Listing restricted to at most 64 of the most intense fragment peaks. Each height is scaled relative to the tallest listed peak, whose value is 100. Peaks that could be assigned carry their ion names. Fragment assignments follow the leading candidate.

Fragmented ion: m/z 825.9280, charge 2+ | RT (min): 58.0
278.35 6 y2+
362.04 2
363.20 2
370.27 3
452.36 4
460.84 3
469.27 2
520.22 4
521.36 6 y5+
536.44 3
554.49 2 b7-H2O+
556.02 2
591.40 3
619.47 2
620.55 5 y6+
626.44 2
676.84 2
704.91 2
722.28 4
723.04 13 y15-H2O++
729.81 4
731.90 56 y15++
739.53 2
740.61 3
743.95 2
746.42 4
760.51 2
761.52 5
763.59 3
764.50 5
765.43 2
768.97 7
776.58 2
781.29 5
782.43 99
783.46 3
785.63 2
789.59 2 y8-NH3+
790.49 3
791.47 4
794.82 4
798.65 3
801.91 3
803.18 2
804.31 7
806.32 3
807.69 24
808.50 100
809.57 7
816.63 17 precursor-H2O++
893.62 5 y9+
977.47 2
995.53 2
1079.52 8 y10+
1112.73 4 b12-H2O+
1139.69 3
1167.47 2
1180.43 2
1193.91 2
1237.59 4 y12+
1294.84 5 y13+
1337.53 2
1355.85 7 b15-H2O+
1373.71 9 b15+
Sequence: TSPAGGTWSSVVSGVPR(+6.02)
How sure: 0.99
Theoretical neutral mass: 1649.8469 Da
Explained intensity: 29%
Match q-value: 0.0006
From protein: Ataxin-2 (Atxn2, O70305)
Species: Mus musculus

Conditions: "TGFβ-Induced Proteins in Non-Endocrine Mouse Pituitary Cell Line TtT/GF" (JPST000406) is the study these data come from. Organism: Mus musculus. Conditions of this sample: strain: TtT/GF; material: cultured cells; silac mix: vehicle (light) and TGFβ (heavy); fraction: fraction 24. Proteolysis: trypsin. Mass spectrometer: LTQ Orbitrap. Fragment m/z values are accurate only to about 0.5.